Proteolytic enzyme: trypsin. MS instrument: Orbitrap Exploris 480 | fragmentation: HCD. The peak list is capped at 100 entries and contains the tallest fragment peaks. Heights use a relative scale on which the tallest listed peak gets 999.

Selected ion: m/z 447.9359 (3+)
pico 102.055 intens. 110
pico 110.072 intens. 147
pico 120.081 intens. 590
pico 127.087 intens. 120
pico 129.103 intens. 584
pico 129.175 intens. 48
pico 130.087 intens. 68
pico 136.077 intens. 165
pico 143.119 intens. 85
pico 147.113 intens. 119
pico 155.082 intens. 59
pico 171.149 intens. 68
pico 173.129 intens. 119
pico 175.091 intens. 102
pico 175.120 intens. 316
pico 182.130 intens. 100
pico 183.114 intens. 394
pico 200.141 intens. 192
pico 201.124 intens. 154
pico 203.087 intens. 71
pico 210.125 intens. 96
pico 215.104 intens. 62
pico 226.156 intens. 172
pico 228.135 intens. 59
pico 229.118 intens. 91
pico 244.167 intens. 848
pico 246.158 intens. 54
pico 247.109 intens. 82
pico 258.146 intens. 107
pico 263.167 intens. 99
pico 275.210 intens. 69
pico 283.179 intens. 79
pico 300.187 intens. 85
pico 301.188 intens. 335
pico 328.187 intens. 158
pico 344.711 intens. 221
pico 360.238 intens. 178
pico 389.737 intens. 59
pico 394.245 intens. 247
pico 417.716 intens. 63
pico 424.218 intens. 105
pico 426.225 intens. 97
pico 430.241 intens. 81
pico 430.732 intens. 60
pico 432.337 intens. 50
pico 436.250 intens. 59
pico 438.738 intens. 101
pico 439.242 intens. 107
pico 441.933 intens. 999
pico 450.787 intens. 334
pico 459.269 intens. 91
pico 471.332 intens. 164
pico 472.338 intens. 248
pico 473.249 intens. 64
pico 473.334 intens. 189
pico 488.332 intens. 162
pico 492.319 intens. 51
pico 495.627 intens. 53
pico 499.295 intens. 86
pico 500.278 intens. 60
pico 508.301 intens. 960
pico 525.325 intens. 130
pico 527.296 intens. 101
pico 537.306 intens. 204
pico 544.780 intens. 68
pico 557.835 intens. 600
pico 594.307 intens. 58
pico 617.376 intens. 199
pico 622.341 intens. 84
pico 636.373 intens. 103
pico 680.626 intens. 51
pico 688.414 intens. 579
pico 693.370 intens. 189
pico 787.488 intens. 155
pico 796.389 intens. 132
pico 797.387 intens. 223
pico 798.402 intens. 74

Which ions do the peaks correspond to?
175.120 is y1+ +R, 360.238 is y3+ +KG, 488.332 is y4+ +K, 617.376 is y5+ +E, 688.414 is y6+ +A, 344.711 is y6++, 787.488 is y7+ +V, 394.245 is y7++, 450.787 is y8++ +L, 508.301 is y9++ +D, 557.835 is y10++ +V, 228.135 is b2+ +QV, 300.187 is y5-H2O++, 499.295 is y9-H2O++, 210.125 is b2-H2O+, 424.218 is b4-H2O+, 537.306 is b5-H2O+, 636.373 is b6-H2O+, 200.141 is a2+, 441.933 is precursor-H2O+++, 201.124 is int(DL-CO), 215.104 is int(VD), 229.118 is int(DL), 258.146 is int(EK), 328.187 is int(VDL), 102.055 is immonium E

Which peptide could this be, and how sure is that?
{"QVVDLVAEKKGR": "confident, 99%"}

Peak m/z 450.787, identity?
The signal at m/z 450.787 is annotated y8++: the last 8 residues (LVAEKKGR), charge 2+.

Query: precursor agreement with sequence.
Error +6.2 ppm vs. calculated m/z 447.9331.